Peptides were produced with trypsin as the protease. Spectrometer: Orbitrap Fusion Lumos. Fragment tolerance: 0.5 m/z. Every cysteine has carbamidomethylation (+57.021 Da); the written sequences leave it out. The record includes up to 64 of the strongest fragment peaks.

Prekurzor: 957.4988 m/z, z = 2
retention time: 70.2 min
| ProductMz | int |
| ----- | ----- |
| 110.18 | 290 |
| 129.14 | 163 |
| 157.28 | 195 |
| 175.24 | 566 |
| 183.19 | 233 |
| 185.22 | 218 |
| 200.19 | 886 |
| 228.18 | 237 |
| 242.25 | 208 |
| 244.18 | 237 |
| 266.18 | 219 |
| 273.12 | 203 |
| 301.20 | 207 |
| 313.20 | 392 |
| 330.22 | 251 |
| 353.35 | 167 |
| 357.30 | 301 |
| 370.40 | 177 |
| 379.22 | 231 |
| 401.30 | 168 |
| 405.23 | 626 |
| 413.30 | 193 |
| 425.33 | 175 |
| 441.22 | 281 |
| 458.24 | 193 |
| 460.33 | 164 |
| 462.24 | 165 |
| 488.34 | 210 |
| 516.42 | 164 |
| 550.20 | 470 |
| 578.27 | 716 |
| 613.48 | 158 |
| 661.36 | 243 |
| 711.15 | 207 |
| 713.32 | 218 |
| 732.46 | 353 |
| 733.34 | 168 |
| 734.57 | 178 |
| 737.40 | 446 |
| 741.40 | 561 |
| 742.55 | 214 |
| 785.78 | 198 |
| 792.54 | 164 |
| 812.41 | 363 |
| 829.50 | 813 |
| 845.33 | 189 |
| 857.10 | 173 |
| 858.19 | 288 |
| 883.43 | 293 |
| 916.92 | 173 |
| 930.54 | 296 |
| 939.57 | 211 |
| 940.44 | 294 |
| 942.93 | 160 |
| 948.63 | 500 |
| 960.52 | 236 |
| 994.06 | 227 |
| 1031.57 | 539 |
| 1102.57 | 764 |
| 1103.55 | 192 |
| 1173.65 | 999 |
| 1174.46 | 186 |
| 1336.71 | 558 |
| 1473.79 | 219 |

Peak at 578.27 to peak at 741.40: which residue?
Gap: 163.13 | Match: tyrosine (Y) | Residue mass: 163.06

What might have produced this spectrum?
AQLQHYAATTPIVDMVR, 99%

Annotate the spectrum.
ion	m/z
imm H	110.18
y1+	175.24
b2-NH3+	183.19
b2+	200.19
b3+	313.20
y3+	405.23
a4+	413.30
b4+	441.22
y9++	516.42
b5+	578.27
a6+	713.32
y6+	732.46
y6+ isotope	733.34
y13++	737.40
b6+	741.40
b6+ isotope	742.55
y14-H2O++	792.54
b7+	812.41
y7+	829.50
y15++	858.19
b8+	883.43
y8+	930.54
parent-H2O++	948.63
y9+	1031.57
y10+	1102.57
y10+ isotope	1103.55
y11+	1173.65
y11+ isotope	1174.46
y12+	1336.71
y13+	1473.79

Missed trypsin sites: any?
No missed sites.